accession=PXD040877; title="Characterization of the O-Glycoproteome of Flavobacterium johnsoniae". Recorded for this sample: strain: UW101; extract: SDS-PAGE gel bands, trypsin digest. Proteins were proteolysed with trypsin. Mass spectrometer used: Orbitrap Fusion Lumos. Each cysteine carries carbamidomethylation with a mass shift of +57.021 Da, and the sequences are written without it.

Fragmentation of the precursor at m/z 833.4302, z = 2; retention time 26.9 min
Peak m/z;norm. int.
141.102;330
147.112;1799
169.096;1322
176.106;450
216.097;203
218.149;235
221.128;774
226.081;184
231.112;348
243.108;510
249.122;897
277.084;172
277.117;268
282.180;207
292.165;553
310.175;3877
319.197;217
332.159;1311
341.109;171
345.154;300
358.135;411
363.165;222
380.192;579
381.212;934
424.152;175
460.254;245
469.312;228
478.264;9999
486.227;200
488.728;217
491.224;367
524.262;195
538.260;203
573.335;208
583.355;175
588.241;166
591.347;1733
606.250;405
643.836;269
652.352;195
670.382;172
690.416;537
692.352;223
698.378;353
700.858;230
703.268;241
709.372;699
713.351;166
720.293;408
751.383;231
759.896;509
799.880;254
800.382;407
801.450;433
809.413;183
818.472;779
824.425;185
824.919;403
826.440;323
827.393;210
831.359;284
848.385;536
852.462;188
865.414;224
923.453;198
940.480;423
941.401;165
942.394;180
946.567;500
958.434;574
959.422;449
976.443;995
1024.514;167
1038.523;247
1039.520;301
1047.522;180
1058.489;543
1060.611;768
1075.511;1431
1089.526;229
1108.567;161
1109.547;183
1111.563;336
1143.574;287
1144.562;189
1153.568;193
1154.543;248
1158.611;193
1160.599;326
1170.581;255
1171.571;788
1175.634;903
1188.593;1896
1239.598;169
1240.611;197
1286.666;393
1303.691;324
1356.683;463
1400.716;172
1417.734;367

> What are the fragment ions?
147.112 y(1) +K; 310.175 y(2) +Y; 381.212 y(3) +A; 478.264 y(4) +P; 591.347 y(5) +L; 690.416 y(6) +V; 818.472 y(7) +Q; 946.567 y(8) +K; 1060.611 y(9) +N; 1175.634 y(10) +D; 1303.691 y(11) +Q; 652.352 y(11)^2; 1417.734 y(12) +N; 709.372 y(12)^2; 759.896 y(13)^2 +T; 249.122 b(2) +FT; 363.165 b(3) +N; 491.224 b(4) +Q; 606.250 b(5) +D; 720.293 b(6) +N; 848.385 b(7) +K; 976.443 b(8) +Q; 488.728 b(8)^2; 1075.511 b(9) +V; 538.260 b(9)^2; 1188.593 b(10) +L; 1356.683 b(12) +PA; 292.165 y(2)-H2O; 460.254 y(4)-H2O; 801.450 y(7)-NH3; 1158.611 y(10)-NH3; 1286.666 y(11)-NH3; 643.836 y(11)-NH3^2; 1400.716 y(12)-NH3; 700.858 y(12)-NH3^2; 231.112 b(2)-H2O; 345.154 b(3)-H2O; 588.241 b(5)-H2O; 703.268 b(6)-NH3; 831.359 b(7)-NH3; 958.434 b(8)-H2O; 959.422 b(8)-NH3; 1058.489 b(9)-NH3; 1170.581 b(10)-H2O; 1171.571 b(10)-NH3; 221.128 a(2); 1047.522 a(9); 1160.599 a(10); 824.425 prec-H2O^2; 824.919 prec-NH3^2; 141.102 internal PA-CO; 169.096 internal PA; 216.097 internal TN; 243.108 internal NQ; 282.180 internal LPA; 332.159 internal PAY; 358.135 internal NQD; 469.312 internal KQVL; 486.227 internal QDNK

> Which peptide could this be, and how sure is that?
FTNQDNKQVLPAYK
Estimated confidence: very high

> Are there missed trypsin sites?
1, C-terminal to K7.

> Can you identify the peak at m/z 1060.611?
The peak at m/z 1060.611 is y(9): the last 9 residues (NKQVLPAYK), charge 1+.

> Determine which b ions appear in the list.
b2, b3, b4, b5, b6, b7, b8, b9, b10 and b12.

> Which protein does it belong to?
TonB-dependent receptor (Fjoh_1260, A5FKG9), residues 791 to 804.